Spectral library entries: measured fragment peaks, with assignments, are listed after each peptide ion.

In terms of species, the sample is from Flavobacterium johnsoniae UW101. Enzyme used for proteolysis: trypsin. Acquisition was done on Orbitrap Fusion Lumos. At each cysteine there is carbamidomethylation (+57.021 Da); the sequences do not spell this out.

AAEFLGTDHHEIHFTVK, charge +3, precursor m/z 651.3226
[201.086,0.261] (AE internal)
[231.111,0.366] (FT-H2O internal)
[233.163,0.240]
[246.180,0.305] (y2)
[249.122,0.427] (FT internal)
[272.122,0.785] (b3)
[277.117,0.265] (EF internal)
[299.137,0.145]
[347.227,0.433] (y3)
[348.154,0.177] (AEF internal)
[391.197,0.161] (a4)
[419.190,0.169] (b4)
[464.204,0.171]
[494.294,0.429] (y4)
[520.746,0.145]
[574.300,0.521] (y9++)
[579.256,0.273]
[594.280,0.215]
[628.790,0.167]
[631.352,0.410] (y5)
[635.798,0.321]
[677.258,0.178]
[701.843,0.396] (y12-H2O++)
[709.332,0.254]
[710.847,1.000] (y12++)
[744.434,0.281] (y6)
[758.383,0.213] (y13-H2O++)
[767.390,0.521] (y13++)
[767.890,0.604] (y13++ iso1)
[790.343,0.299]
[832.414,0.182] (y14-NH3++)
[840.922,0.483] (y14++)
[873.476,0.442] (y7)
[896.438,0.191] (y15-H2O++)
[905.442,0.230] (y15++)
[927.400,0.160]
[937.407,0.176]
[1010.534,0.619] (y8)
[1050.491,0.155]
[1147.589,0.170] (y9)
Est. probability: 0.99

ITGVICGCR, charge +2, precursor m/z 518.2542
[110.070,0.109]
[120.079,0.156]
[129.101,0.659]
[130.085,0.303]
[136.074,0.116]
[143.116,0.197]
[147.111,0.555]
[171.111,0.069]
[175.118,0.166] (y1)
[177.101,0.109]
[187.143,0.205] (a2)
[197.127,0.078] (b2-H2O)
[215.137,0.155] (b2)
[254.148,0.109] (b3-H2O)
[258.144,0.063] (TGV internal)
[260.195,0.103]
[317.216,0.084]
[343.231,0.096]
[346.679,0.061]
[389.186,0.071]
[414.650,0.090]
[459.254,0.080]
[530.326,0.096]
[552.199,0.211] (y4)
[607.262,0.119]
[665.282,0.369] (y5)
[692.349,0.145]
[693.375,0.139]
[720.345,0.144]
[733.385,0.064]
[749.370,0.115]
[777.367,1.000]
[821.371,0.491] (y7)
[830.466,0.134]
[862.454,0.712]
[865.469,0.097]
[872.460,0.062]
[890.450,0.461]
[907.476,0.065]
[922.417,0.238] (y8)
Est. probability: 0.99

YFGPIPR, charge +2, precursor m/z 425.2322
[110.070,0.256]
[120.080,0.329] (imm(F))
[129.101,0.062]
[130.085,0.054]
[136.074,1.000] (imm(Y))
[138.065,0.023]
[147.111,0.050]
[155.081,0.053] (GP internal)
[169.132,0.034]
[175.118,0.088] (y1)
[183.148,0.036]
[187.089,0.025]
[197.127,0.025]
[212.138,0.036]
[239.113,0.059]
[241.657,0.046] (y4++)
[244.164,0.035]
[255.144,0.263] (y2-NH3)
[268.164,0.042] (GPI internal)
[272.170,0.227] (y2)
[283.142,0.504] (a2)
[306.118,0.135]
[311.138,0.042] (b2)
[312.164,0.035]
[324.128,0.245]
[348.692,0.028]
[357.157,0.065]
[358.160,0.070]
[366.142,0.047]
[368.158,0.029] (b3)
[385.253,0.039] (y3)
[387.237,0.024]
[482.306,0.173] (y4)
[522.300,0.061] (y5-NH3)
[539.327,0.997] (y5)
[574.288,0.023]
[602.278,0.035]
[604.274,0.026]
[674.349,0.032]
[686.394,0.290] (y6)
Est. probability: 0.99